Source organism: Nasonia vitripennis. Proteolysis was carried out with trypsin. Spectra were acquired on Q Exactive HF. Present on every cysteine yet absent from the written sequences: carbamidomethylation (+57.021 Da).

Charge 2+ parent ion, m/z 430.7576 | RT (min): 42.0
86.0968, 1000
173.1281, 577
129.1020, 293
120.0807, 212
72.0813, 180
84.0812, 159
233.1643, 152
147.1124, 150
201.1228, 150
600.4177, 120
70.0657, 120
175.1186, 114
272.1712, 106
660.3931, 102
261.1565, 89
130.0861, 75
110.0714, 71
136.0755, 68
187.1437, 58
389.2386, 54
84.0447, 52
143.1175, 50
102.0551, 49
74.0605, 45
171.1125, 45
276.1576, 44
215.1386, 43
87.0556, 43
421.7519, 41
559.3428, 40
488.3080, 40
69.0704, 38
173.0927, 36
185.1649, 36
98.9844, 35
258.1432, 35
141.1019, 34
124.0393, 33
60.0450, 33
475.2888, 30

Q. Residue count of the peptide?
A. 8 residues.

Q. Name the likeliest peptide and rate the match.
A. SLTAVLEK - 99%

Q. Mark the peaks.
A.
  147.1124 y1
  276.1576 y2
  389.2386 y3
  488.3080 y4
  559.3428 y5
  660.3931 y6
  201.1228 b2
  129.1020 y1-H2O
  130.0861 y1-NH3
  258.1432 y2-H2O
  60.0450 a1
  173.1281 a2
  421.7519 precursor-H2O 2+
  143.1175 internal AV-CO
  171.1125 internal AV
  173.0927 internal TA
  187.1437 internal LT-CO
  215.1386 internal LT
  72.0813 imm(V)
  74.0605 imm(T)
  84.0447 imm(E-H2O)
  84.0812 imm(K-NH3)
  86.0968 imm(L/I)
  102.0551 imm(E)

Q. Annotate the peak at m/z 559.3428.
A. The peak at m/z 559.3428 is the ion y5, which here means the last 5 residues (AVLEK), charge 1+.

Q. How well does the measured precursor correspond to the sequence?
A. The calculated value is m/z 430.7580, and the resulting error is -1.0 ppm.